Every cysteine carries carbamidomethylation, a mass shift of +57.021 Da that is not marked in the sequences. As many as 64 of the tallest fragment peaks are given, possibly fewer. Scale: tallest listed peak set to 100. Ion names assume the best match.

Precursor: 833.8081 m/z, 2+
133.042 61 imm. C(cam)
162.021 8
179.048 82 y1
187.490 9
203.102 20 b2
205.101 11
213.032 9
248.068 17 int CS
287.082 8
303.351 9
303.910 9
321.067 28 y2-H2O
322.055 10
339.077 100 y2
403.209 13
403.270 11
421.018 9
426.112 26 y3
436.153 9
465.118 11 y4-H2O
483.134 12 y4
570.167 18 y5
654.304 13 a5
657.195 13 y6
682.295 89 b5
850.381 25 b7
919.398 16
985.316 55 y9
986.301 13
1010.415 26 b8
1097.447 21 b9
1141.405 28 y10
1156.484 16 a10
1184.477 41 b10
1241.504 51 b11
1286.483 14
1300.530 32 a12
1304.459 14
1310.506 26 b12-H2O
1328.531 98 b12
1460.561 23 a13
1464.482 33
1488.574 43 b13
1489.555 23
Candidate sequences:
  TTCYRPACSSGSCC | 99%
Mods: only the fixed ones
Calculated mass: 1665.6004 Da
Mass error: +0.8 ppm
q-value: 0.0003
Precursor neutral mass: 1665.602 Da
Order taken from the database: C3-Y4, P6-A7

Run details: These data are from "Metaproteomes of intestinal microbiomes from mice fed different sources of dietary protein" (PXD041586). Conditions of this sample: strain: C57BL/6J; material: feces; treatment: 20% casein protein diet. The digesting enzyme was trypsin. The spectra come from Q Exactive HF, and fragmentation was by HCD.